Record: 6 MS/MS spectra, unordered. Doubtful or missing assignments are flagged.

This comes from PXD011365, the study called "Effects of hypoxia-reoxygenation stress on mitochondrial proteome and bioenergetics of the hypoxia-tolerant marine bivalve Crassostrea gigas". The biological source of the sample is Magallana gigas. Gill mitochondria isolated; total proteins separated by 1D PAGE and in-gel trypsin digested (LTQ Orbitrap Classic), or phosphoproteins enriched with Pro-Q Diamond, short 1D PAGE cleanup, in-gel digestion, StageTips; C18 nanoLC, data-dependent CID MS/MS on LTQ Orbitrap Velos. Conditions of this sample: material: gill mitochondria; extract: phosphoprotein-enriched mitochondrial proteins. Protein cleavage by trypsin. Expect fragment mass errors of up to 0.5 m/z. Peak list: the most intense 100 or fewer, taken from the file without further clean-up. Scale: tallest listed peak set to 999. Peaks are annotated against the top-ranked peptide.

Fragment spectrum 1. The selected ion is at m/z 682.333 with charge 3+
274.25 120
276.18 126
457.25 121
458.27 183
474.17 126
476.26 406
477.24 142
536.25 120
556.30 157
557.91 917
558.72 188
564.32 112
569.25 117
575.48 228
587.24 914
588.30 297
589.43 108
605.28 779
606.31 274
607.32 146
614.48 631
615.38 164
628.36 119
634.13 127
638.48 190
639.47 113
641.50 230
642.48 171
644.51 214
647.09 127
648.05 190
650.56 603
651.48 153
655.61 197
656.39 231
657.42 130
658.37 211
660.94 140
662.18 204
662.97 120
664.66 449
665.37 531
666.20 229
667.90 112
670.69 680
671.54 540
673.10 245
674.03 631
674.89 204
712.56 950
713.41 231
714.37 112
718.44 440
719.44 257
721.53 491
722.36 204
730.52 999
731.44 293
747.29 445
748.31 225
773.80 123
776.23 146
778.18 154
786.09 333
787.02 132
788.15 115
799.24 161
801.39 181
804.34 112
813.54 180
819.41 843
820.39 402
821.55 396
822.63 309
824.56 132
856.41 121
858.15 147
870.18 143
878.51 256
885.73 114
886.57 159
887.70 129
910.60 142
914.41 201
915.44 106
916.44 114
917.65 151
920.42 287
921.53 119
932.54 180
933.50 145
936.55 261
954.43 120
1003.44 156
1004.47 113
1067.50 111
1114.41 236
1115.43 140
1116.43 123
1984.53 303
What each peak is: no ion series assigned
Candidates: unassigned

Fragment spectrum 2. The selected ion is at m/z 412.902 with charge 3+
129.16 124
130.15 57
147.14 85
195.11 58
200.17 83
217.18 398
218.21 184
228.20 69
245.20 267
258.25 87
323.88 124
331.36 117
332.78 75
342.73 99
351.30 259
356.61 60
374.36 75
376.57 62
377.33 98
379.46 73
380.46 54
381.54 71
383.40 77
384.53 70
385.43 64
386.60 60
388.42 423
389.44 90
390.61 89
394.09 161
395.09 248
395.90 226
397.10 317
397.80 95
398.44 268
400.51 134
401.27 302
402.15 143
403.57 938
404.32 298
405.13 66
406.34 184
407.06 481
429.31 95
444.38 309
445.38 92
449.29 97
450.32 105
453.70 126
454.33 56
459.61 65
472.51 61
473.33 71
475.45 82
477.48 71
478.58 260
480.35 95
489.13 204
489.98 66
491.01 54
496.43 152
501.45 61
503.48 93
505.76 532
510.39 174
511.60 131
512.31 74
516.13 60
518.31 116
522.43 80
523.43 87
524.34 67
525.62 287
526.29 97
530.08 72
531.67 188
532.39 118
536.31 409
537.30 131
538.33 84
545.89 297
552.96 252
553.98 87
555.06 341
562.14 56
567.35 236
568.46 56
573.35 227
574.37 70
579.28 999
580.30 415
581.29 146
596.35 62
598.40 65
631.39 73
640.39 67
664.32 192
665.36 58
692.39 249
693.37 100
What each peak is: no ion series assigned
Candidates: none found

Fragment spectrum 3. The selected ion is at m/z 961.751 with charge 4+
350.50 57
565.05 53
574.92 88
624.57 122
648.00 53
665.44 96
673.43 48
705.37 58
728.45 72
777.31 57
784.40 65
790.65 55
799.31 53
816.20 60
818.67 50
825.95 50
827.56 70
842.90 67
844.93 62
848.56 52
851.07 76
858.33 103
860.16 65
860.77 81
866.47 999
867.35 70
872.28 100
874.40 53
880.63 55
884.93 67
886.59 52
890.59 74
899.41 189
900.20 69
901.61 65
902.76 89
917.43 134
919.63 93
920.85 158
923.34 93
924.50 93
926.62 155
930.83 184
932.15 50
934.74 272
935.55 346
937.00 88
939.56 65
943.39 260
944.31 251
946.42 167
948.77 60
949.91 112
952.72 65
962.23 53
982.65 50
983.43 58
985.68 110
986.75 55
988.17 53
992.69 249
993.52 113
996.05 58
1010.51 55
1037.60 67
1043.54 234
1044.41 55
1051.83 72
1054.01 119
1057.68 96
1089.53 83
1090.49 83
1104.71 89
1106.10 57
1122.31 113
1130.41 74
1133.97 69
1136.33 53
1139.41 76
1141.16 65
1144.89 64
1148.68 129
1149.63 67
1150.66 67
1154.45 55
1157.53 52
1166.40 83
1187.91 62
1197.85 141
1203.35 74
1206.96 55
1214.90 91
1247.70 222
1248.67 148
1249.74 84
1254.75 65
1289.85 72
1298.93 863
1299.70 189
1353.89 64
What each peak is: no ion series assigned
Candidates: none found

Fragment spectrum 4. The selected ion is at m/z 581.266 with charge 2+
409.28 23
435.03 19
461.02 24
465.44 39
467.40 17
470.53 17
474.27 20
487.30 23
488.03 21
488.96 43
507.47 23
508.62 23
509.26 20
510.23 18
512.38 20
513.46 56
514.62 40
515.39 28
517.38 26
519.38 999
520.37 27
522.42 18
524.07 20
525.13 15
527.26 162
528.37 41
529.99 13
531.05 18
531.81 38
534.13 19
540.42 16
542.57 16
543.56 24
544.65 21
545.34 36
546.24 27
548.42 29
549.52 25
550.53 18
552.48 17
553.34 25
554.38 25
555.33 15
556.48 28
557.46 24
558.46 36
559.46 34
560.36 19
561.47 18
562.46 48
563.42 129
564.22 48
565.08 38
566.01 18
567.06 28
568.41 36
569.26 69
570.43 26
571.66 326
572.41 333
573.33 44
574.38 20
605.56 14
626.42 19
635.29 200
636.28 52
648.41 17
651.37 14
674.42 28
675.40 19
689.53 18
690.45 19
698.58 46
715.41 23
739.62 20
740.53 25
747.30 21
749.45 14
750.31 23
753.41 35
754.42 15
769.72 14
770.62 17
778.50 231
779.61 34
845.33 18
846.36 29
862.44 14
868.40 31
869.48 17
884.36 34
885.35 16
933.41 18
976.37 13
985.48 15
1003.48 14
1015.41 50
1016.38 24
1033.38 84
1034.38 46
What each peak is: 572.41 = precursor-H2O++, 635.29 = y5, 527.26 = b5, 1033.38 = y9, 636.28 = y5 isotope, 1034.38 = y9 isotope, 528.37 = b5 isotope, 753.41 = b7, 884.36 = b8, 409.28 = y3, 750.31 = y6, 885.35 = b8 isotope, 754.42 = b7 isotope
Candidates:
#1 KGPEDPEMMK: 65%

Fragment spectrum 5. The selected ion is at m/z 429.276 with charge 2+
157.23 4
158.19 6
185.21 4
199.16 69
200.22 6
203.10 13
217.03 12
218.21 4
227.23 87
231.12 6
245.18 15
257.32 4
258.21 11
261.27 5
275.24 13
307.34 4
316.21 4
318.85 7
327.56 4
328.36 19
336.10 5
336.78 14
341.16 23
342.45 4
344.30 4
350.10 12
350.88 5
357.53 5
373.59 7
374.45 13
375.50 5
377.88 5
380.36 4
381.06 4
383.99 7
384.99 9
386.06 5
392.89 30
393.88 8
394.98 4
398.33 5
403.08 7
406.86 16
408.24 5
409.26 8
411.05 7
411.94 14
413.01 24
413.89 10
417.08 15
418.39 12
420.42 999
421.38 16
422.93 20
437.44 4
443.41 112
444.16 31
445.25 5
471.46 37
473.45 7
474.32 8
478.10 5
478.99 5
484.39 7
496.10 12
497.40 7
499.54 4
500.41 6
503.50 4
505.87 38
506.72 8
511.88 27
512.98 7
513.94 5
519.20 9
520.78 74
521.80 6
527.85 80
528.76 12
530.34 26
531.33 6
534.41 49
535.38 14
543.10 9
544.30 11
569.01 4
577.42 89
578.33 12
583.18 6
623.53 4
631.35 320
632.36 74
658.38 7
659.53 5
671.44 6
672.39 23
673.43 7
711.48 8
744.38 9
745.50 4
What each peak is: 420.42 = precursor-H2O++, 631.35 = y6, 227.23 = b2, 632.36 = y6 isotope, 199.16 = a2, 530.34 = y5, 531.33 = y5 isotope
Candidates:
#1 ILTGVVQK: 35%

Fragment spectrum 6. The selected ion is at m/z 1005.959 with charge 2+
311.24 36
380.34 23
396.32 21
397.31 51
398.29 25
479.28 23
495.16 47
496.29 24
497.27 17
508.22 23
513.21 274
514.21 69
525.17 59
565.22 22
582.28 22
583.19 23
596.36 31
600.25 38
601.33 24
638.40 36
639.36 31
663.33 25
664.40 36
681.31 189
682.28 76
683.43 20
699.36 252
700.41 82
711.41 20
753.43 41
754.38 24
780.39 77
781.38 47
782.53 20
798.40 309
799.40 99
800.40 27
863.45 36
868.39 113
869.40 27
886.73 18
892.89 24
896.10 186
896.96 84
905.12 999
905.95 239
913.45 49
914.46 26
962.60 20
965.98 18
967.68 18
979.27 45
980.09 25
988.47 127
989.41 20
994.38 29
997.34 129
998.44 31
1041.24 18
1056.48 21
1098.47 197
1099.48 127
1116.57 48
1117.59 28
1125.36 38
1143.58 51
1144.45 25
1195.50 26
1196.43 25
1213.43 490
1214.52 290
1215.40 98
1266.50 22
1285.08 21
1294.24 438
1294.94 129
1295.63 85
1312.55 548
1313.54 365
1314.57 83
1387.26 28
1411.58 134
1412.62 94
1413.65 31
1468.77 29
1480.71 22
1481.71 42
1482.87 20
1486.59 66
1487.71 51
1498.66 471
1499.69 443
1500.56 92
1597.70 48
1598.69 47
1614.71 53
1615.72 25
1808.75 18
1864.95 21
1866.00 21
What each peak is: 905.12 = y15-H2O++, 1213.43 = y9, 1294.24 = b12, 798.40 = b8, 1214.52 = y9 isotope, 699.36 = y5-H2O or y11-H2O++, 1098.47 = y8, 1099.48 = y8 isotope, 868.39 = b15++, 799.40 = b8 isotope, 780.39 = b8-H2O, 913.45 = b9, 596.36 = b6, 1195.50 = y9-H2O, 914.46 = b9 isotope, 1266.50 = a12, 1864.95 = b16, 1866.00 = b16 isotope, 962.60 = y16++, 1808.75 = y15-H2O
Candidates:
#1 SPSNIPDSDHEDREREK: 60%
#2 SPSNIPSDDHEDREREK: 5%
The order of two neighbouring residues is in doubt.